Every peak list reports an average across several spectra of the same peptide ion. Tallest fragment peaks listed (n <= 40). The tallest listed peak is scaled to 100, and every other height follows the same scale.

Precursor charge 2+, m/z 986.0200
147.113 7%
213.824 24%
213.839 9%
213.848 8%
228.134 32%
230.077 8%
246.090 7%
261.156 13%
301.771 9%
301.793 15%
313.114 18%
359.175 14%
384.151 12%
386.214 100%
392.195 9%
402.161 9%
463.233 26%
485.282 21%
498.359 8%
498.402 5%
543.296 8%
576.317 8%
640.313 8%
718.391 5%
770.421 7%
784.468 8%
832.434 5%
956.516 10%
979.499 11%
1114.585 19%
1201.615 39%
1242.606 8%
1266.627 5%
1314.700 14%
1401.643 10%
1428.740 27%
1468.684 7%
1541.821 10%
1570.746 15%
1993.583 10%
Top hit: LNMALNLSGTGDLSVVPGGR 0.99
PTMs: none; Bonds covered: 11 of 19; Source protein: Inner membrane protein CreD (creD, P08369); Protein positions: 197-216; Species: Escherichia coli; Order not fixed by the main ion series: L1-N2, G9-T10, G11-D12, L13-V15, P17-R20
Assigned peaks: 228.134 b2, 246.090 int. NM, 359.175 b3, 386.214 y4, 485.282 y5, 543.296 b5, 640.313 b6-NH3, 770.421 b7, 784.468 y8, 956.516 y10, 1114.585 y12, 1201.615 y13, 1314.700 y14, 1428.740 y15, 1541.821 y16

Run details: Species sampled: Escherichia coli. Which fragmentation method? HCD.